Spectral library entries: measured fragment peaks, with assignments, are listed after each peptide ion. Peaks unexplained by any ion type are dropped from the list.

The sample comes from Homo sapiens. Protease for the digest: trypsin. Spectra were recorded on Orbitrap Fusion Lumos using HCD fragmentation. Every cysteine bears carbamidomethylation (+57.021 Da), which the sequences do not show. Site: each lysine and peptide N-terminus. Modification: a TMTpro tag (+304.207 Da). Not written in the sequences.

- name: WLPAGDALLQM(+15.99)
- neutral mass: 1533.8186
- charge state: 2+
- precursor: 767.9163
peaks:
MZ=166.0532 I=17 annotation=y1
MZ=226.1184 I=3 annotation=internal-PAG
MZ=242.1498 I=16 annotation=internal-LQ
MZ=276.1012 I=35 annotation=y2-18
MZ=277.0852 I=34 annotation=y2-17
MZ=294.1117 I=22 annotation=y2
MZ=305.2145 I=3 annotation=tag ion
MZ=341.1456 I=36 annotation=internal-PAGD
MZ=407.1957 I=8 annotation=y3
MZ=412.1830 I=7 annotation=internal-PAGDA
MZ=463.2993 I=6 annotation=a1
MZ=491.2946 I=34 annotation=b1
MZ=525.2669 I=5 annotation=internal-PAGDAL
MZ=576.3834 I=6 annotation=a2
MZ=604.3788 I=100 annotation=b2
MZ=744.4722 I=3 annotation=a4
MZ=772.4675 I=12 annotation=b4
MZ=829.4892 I=3 annotation=b5
MZ=944.5167 I=35 annotation=b6
MZ=987.5580 I=3 annotation=a7
MZ=1015.5533 I=56 annotation=b7
MZ=1100.6427 I=5 annotation=a8
MZ=1128.6370 I=28 annotation=b8
MZ=1213.7301 I=3 annotation=a9
MZ=1241.7216 I=9 annotation=b9
Conf.: 99%

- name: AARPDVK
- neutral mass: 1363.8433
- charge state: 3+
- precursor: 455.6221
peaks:
MZ=302.1984 I=22 annotation=b3^2+
MZ=305.2141 I=19 annotation=tag ion
MZ=376.2515 I=29 annotation=b1
MZ=408.2383 I=100 annotation=b5^2+
MZ=447.2890 I=23 annotation=b2
MZ=451.3200 I=56 annotation=y1
MZ=550.3887 I=58 annotation=y2
MZ=586.3634 I=36 annotation=b3-17
MZ=762.4685 I=40 annotation=y4
MZ=798.4427 I=22 annotation=b5-17
Conf.: 99%